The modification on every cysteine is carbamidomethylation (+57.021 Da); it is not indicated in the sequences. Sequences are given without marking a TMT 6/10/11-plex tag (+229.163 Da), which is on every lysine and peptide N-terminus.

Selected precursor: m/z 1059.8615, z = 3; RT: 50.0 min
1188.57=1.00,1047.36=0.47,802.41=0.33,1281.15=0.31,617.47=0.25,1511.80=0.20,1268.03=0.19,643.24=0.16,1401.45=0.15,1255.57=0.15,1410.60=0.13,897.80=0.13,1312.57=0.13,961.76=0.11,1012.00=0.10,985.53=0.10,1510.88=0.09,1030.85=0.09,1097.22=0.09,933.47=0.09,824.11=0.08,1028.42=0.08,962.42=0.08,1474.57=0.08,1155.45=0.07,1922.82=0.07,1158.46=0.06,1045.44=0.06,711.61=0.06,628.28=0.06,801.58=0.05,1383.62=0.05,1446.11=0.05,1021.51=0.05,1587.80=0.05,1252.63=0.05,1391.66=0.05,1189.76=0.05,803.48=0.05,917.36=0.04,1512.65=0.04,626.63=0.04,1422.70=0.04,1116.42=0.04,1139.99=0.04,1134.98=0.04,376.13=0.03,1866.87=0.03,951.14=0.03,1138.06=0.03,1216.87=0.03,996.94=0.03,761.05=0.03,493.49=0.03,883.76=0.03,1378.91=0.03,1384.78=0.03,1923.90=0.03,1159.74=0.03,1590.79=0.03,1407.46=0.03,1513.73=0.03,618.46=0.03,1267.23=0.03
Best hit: GAP(+15.99)GDRGEP(+15.99)GPP(+15.99)GPAGFAGPP(+15.99)GADGQP(+15.99)GAK (confidence 0.75) or other (confidence 0.25)
Measured neutral mass: 3176.563 Da
Annotation: {"376.13": "y1", "617.47": "y4", "618.46": "y4 iso1", "628.28": "y11²⁺", "643.24": "b5", "802.41": "y6", "803.48": "y6 iso1", "824.11": "b16²⁺", "897.80": "b17²⁺ or y18-H2O²⁺", "917.36": "y7", "933.47": "b18²⁺", "961.76": "b19²⁺", "985.53": "b8", "1012.00": "y20²⁺", "1028.42": "y9-NH3", "1045.44": "y9", "1097.22": "y22²⁺", "1155.45": "b10", "1158.46": "y10", "1188.57": "b24²⁺", "1252.63": "b11", "1255.57": "y11", "1268.03": "y25²⁺", "1281.15": "b26²⁺", "1312.57": "y12", "1383.62": "y13", "1384.78": "y13 iso1", "1401.45": "b29²⁺", "1410.60": "y28²⁺", "1422.70": "b13", "1446.11": "y29²⁺", "1587.80": "y15", "1590.79": "b15", "1922.82": "b19", "1923.90": "b19 iso1"}

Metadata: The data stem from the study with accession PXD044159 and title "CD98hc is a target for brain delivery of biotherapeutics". Organism: Homo sapiens. Proteins were subjected to digestion with trypsin. MS instrument: Orbitrap Fusion | fragmentation: CID. MS2 resolution: low (0.5 m/z tolerance).